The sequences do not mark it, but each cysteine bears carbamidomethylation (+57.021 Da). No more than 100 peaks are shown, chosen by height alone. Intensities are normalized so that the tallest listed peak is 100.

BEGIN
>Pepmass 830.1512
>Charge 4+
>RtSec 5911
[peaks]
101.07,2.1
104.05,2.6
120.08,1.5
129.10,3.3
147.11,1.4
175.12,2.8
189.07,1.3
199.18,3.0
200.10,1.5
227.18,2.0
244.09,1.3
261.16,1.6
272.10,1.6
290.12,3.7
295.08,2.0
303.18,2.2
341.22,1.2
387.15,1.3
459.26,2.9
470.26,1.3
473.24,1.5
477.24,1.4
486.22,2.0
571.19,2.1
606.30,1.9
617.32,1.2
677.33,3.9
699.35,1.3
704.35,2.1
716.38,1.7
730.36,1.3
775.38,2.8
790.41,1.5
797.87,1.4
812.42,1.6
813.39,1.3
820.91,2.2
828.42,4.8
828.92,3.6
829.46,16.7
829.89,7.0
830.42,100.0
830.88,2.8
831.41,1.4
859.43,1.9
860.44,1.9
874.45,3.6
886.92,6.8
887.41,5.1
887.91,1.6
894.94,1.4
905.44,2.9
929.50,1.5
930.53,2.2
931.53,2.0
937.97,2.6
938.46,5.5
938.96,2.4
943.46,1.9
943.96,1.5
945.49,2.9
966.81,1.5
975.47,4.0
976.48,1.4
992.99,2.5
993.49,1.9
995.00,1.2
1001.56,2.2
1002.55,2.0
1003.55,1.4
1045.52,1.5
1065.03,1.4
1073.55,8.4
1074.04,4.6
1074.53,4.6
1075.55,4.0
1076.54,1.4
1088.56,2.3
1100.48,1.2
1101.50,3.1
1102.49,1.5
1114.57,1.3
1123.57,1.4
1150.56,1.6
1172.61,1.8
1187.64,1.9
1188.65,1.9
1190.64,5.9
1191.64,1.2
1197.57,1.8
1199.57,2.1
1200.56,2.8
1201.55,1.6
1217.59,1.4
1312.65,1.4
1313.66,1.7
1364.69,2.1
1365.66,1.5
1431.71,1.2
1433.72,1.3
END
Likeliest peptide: MGTMFATRPGTDPDALPVYVGSHLDTQPTGGK 0.90
Modifications: none
Chemical formula: C144H225N39O47S2
Calculated monoisotopic mass: 3316.5856 Da
Error: -3.0 ppm
Share of listed intensity explained: 12%
Backbone bonds with an ion: 9 of 31
Stretches of unproven order: M1-G2, M4-L16, P17-V18, Y19-V20, G21-H23, L24-Q27, P28-T29
Peak labels: imm Q at 101.07 | imm M at 104.05 | imm F at 120.08 | y1-H2O at 129.10 | y1 at 147.11 | b2 at 189.07 | y3 at 261.16 | b3-H2O at 272.10 | b3 at 290.12 | y5 at 459.26 | y14 2+ at 730.36 | y16 2+ at 828.42 | y16 2+ isotope at 828.92 | b9-H2O at 975.47 | b9-H2O isotope at 976.48 | y12 at 1197.57 | b23 2+ at 1201.55
Probable second peptide in the scan: KISTSEEVAQVGTISANGDKQVGLDIAEAMQK/4 at m/z 830.18, with y4 at 477.24 | y6 at 677.33 | b7 at 775.38 | y7 at 790.41 | b8 at 874.45 | y8 at 905.44 | b10 at 1073.55 | y10 at 1075.55 | b11 at 1172.61

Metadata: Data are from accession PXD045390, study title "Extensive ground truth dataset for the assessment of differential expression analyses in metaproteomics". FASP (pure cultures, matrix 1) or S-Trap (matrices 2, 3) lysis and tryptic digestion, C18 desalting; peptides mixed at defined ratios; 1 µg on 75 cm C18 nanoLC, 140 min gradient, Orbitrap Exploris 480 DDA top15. The protein sample was treated with trypsin for digestion. Spectra were acquired by HCD fragmentation; the instrument was Orbitrap Exploris 480.